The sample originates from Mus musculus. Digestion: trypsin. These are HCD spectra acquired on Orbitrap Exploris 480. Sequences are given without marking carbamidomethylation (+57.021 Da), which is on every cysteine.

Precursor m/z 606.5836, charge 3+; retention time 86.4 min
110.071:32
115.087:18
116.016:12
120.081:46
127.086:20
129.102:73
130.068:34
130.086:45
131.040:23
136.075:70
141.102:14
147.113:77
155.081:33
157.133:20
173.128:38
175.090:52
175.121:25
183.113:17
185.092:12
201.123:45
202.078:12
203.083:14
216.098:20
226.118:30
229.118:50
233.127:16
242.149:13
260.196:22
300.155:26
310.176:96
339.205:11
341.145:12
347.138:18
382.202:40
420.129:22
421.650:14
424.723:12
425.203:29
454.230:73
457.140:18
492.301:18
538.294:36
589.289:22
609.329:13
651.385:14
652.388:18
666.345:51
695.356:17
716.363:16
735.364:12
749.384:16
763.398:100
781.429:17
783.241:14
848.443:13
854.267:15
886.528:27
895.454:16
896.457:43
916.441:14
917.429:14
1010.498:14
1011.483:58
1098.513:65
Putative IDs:
  MAPYQGPDAAPGALDYK, carrying an iron(III) ion in place of three protons (+52.911 Da) at an undetermined site: 90%
Neutral mass: 1816.729 Da
Labelled peaks:
ion	m/z
y1	147.113
y2	310.176
y3	425.203
y5	609.329
y6	666.345
y7	763.398
y7++	382.202
b2	203.083
y1-H2O	129.102
y1-NH3	130.086
a2	175.090
APG internal	226.118
GAL internal	242.149
ALD internal	300.155
PGAL internal	339.205
PGALD internal	454.230
immonium Y	136.075